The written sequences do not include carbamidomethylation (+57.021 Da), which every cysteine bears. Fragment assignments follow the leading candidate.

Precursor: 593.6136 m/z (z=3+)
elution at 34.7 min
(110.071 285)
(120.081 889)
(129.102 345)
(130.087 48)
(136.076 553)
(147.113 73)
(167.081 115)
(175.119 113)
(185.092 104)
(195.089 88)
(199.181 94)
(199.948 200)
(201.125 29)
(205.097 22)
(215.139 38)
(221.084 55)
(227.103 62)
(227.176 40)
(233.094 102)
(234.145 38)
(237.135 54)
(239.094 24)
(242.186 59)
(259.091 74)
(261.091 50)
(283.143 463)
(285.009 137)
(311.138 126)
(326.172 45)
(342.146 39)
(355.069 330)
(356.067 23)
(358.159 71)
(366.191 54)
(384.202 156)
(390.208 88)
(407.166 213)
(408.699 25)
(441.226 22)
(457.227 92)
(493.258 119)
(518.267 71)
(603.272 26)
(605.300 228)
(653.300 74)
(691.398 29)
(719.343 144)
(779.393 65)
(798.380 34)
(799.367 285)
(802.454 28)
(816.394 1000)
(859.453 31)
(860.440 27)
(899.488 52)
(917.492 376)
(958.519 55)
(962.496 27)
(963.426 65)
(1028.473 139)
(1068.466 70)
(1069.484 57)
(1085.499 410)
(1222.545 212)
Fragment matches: 175.119: y1; 390.208: y3; 518.267: y4; 605.300: y5; 719.343: y6; 816.394: y7; 408.699: y7²⁺; 1028.473: y9; 1085.499: y10; 1222.545: y11; 311.138: b2; 963.426: b8; 798.380: y7-H2O; 799.367: y7-NH3; 1068.466: y10-NH3; 603.272: y11-NH3²⁺; 283.143: a2; 237.135: int. VH; 384.202: int. FVH; 407.166: int. HGPD; 441.226: int. FVHG; 110.071: imm. H; 120.081: imm. F; 136.076: imm. Y
Leading candidate: FYFVHGPDPNSQTNR (near certain)
PTMs: none
Molecular formula: C80H111N23O24
Calculated mass: 1777.8172 Da
Precursor mass error: +1.0 ppm
Cleavages seen: 10 of 14
From protein: Apolipophorins (LOC408961, A0A7M7SQ18)
Location: 1220-1234
Precursor neutral mass: 1777.819 Da
Residues whose order the peaks leave open: F1-Y2, F3-V4, P7-D8, T13-N14

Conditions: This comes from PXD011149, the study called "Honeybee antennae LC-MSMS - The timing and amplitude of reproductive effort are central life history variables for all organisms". The analysed material came from Apis mellifera. Proteolytic enzyme: trypsin. Which instrument? Q Exactive.